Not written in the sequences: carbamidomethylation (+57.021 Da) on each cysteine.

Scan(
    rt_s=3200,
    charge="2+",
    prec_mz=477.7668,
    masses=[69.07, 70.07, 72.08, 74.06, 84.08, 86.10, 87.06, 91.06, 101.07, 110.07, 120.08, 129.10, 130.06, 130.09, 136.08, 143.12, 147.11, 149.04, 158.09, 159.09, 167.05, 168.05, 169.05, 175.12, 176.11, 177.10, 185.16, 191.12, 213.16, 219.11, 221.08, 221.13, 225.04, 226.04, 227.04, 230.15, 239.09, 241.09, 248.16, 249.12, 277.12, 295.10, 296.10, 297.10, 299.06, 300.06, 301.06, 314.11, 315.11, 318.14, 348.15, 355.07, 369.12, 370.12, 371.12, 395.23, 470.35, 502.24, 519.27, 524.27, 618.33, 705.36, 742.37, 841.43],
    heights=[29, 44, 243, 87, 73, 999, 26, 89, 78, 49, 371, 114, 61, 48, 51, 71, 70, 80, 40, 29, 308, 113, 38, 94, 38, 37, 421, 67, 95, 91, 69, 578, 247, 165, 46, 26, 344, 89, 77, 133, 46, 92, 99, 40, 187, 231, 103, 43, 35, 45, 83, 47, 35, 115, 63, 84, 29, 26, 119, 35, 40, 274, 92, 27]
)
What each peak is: 147.11 is y1, 248.16 is y2, 395.23 is y3, 524.27 is y4, 742.37 is y6, 213.16 is b2, 129.10 is y1-H2O, 130.09 is y1-NH3, 230.15 is y2-H2O, 185.16 is a2, 348.15 is internal-AFE, 72.08 is Imm-V, 74.06 is Imm-T, 84.08 is Imm-K-NH3, 86.10 is Imm-L/I, 120.08 is Imm-F
Call: IVAFEFTK
Certainty: secure
Not ruled out: none
Mods: none | Elemental formula: C47H71N9O12 | Precursor error: -3.3 ppm | Explained intensity: 38% | Backbone bonds with an ion: 5 of 7 | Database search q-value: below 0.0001 | Source protein: Methyltransferase FkbM domain-containing protein (NITMOv2_3503, A0A0K2GG09) | Protein positions: 96-103 | Residues the ladder does not order: I1-V2, A3-F4

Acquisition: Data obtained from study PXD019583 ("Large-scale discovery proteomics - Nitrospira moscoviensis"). The sample derives from Nitrospira moscoviensis. Sample conditions: run type: fraction series; strain: M-1; genome: NZ_CP011801.1; material: cells; medium: NOB mineral salts medium with nitrite; setting: membrane bioreactor, steady state; extract: soluble protein fraction, high pH reversed-phase fractionated; fraction: high pH fraction 8. Enzyme: trypsin. MS/MS acquired on Q Exactive.